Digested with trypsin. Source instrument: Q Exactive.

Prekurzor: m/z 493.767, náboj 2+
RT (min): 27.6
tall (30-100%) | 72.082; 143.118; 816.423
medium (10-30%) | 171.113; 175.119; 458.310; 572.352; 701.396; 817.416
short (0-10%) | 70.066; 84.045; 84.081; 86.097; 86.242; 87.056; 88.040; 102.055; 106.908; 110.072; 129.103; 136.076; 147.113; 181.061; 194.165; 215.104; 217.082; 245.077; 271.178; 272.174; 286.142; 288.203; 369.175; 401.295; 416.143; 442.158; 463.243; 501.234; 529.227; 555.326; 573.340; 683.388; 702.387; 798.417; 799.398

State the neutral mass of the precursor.
It is 985.519 Da, since (m/z − 1.00728) × 2 gives that value.

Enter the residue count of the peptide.
It contains 9 residues.

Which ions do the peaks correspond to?
72.08 imm. V, 84.05 imm. E-H2O, 86.10 imm. L/I, 87.06 imm. N, 88.04 imm. D, 102.06 imm. E, 143.12 a2, 171.11 b2, 175.12 y1, 215.10 int VD, 217.08 int DE-CO, 245.08 int DE, 271.18 y2-NH3, 286.14 b3, 288.20 y2, 416.14 int DENG, 458.31 y4, 501.23 a5, 529.23 b5, 555.33 y5-NH3, 572.35 y5, 683.39 y6-H2O, 701.40 y6, 798.42 y7-H2O, 799.40 y7-NH3, 816.42 y7

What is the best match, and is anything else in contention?
AVDENGLIR
Match confidence: 99%

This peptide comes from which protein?
Uncharacterized protein (FUG_LOCUS623, A0A2H3FLG1, Gibberella zeae), residues 346 to 354.

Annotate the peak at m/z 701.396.
The annotation at m/z 701.396 is y6, which stands for the last 6 residues (ENGLIR), charge 1+.

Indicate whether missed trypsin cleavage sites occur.
Missed sites: 0.

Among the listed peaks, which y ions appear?
y1, y2, y4, y5, y6 and y7.